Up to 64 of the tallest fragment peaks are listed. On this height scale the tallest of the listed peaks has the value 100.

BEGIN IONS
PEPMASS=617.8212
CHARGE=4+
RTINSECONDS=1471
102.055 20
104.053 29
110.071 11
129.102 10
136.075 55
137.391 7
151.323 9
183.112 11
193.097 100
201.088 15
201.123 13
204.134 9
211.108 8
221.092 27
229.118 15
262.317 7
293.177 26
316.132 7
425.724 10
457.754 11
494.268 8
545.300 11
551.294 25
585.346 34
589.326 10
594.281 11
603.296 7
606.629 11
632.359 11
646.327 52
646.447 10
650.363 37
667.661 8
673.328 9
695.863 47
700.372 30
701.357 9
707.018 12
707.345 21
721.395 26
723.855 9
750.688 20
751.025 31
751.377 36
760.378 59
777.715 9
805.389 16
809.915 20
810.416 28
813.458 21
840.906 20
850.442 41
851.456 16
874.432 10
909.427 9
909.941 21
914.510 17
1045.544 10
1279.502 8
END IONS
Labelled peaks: 102.06 is imm E; 110.07 is imm H; 129.10 is y(1)-H2O; 204.13 is y(2); 425.72 is b(9)(2+); 494.27 is b(5); 545.30 is y(11)(2+); 551.29 is b(6); 589.33 is y(6); 632.36 is b(7)-H2O; 646.33 is y(13)(2+); 650.36 is b(7); 695.86 is y(14)(2+); 721.40 is b(8); 751.38 is y(15)-H2O(2+); 760.38 is y(15)(2+); 809.92 is y(16)(2+); 810.42 is y(16)(2+) iso1; 840.91 is b(17)(2+); 850.44 is b(9); 874.43 is y(17)(2+)
Candidate peptides:
- VHTGVGVAEVEVSDDSVKASLANGK | 0.98
Mods: none | Molecular formula: C104H174N30O39 | Calculated mass: 2467.2554 Da | Cleavages seen: 12 of 24 | From protein: Dihydrolipoyl dehydrogenase (lpdA, A0A4P9CBA1) | Residues the ladder does not order: V1-V5, S13-D14, D15-V17, K18-A19, S20-N23, G24-K25
Probably mixed in: GYMTTVHAYTGDQMTLDGPQRK (4+), giving 221.09 is b(2); 585.35 is y(5); 700.37 is y(6); 813.46 is y(7); 914.51 is y(8); 1045.54 is y(9)

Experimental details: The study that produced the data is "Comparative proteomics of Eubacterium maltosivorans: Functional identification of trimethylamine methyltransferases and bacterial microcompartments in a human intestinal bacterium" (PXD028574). Sample origin: Eubacterium maltosivorans. Conditions of this sample: material: cells; medium: basal medium with 2.5 g/L peptone and 2.5 g/L yeast extract; treatment: betaine; dose: 20 mM; time: late exponential phase. Protein digestion was performed with trypsin. Fragmentation: HCD; instrument: Orbitrap Exploris 480.